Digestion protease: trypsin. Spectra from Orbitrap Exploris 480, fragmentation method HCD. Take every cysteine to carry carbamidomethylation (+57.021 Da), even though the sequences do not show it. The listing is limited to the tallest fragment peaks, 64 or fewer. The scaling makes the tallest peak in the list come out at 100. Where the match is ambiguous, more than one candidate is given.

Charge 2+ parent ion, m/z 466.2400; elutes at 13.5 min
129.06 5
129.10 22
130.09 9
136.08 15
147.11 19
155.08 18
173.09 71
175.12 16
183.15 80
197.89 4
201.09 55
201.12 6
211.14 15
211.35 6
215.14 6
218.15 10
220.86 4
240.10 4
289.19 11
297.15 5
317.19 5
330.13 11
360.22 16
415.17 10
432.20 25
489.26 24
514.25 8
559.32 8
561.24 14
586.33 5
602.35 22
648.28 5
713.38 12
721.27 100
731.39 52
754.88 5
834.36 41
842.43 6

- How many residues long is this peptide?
  Residue count: 9.

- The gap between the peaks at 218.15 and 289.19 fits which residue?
  The residue mass of alanine (A) is 71.04, which matches the gap of 71.04.

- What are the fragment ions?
  y1 +K 147.11 | y2 +A 218.15 | y3 +A 289.19 | y4 +A 360.22 | y5 +E 489.26 | y6 +I 602.35 | y7 +E 731.39 | b2 +AE 201.09 | b3 +E 330.13 | y1-H2O 129.10 | y1-NH3 130.09 | y2-NH3 201.12 | y7-H2O 713.38 | a2 173.09

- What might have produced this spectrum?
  {"AEEIEAAAK": "99%"}

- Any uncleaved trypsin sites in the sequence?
  Count: 0.

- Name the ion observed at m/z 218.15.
  Identity of m/z 218.15: y2 - the last 2 residues (AK), charge 1+.